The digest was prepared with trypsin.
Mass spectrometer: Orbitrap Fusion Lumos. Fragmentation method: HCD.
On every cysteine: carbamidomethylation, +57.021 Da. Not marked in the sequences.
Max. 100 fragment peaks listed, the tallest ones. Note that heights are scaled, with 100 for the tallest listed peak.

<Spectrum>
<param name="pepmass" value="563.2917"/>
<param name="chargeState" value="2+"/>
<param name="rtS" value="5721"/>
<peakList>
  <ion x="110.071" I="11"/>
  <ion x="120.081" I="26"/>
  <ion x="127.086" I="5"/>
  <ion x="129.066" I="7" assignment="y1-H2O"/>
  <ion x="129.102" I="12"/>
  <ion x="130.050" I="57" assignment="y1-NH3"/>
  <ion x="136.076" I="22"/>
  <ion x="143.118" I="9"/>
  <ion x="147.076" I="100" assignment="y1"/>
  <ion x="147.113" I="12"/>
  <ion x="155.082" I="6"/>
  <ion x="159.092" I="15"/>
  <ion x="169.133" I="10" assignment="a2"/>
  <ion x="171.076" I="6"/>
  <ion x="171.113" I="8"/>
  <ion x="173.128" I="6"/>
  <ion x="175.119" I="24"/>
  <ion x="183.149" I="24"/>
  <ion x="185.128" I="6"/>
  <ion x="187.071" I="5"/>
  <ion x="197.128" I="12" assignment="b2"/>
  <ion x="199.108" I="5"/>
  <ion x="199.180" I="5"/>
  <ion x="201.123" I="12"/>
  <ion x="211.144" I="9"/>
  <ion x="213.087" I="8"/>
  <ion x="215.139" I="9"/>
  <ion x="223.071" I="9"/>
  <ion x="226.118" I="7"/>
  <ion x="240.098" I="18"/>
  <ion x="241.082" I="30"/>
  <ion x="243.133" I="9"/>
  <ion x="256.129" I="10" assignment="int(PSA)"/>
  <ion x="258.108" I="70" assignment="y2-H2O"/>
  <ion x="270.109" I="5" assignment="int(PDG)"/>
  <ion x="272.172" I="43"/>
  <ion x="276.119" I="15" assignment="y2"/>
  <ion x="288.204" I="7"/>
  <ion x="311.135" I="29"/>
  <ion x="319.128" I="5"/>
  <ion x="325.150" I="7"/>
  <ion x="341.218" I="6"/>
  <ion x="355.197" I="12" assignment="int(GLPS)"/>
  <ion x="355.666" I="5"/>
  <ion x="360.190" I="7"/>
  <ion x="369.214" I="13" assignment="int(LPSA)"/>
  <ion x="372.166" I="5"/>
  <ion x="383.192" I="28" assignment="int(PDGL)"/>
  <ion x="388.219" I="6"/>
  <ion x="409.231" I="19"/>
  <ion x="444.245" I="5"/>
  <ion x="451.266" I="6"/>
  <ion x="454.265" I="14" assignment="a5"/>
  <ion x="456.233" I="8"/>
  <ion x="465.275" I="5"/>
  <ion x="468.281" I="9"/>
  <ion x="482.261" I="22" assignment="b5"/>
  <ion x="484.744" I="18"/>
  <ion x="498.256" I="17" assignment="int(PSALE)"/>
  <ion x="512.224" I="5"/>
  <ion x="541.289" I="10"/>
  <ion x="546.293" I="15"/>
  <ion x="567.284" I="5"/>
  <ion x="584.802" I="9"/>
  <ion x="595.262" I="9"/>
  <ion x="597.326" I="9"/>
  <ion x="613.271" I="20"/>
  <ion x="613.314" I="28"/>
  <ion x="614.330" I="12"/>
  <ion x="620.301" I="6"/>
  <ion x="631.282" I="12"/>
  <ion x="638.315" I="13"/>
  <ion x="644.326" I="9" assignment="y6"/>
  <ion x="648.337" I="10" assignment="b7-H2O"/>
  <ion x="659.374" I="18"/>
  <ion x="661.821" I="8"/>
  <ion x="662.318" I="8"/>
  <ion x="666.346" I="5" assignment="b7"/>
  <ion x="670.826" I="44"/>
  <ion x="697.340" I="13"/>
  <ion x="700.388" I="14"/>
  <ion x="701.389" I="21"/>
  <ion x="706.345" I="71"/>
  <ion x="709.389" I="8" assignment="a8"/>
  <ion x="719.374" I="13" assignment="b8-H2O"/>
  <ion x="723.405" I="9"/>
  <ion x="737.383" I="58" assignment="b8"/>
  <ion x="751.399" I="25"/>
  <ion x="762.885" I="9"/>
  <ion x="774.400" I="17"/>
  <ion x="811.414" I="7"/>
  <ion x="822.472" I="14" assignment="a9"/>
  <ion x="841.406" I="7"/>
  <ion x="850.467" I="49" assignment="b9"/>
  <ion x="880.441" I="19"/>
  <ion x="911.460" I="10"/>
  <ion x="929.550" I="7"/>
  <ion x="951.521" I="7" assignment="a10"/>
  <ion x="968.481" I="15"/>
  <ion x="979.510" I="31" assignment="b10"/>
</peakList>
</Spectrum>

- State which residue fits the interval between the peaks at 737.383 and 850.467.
  Difference 113.084, in line with leucine or isoleucine (L/I) (residue mass 113.084).

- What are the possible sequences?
  VPDGLPSALEQ (confidence 0.99)

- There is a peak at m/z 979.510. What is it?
  Ion b10 is the peak at m/z 979.510: the first 10 residues (VPDGLPSALE), charge 1+.

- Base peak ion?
  m/z 147.076: y1, the last residue (Q), charge 1+.

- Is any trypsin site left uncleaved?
  Missed cleavages: none.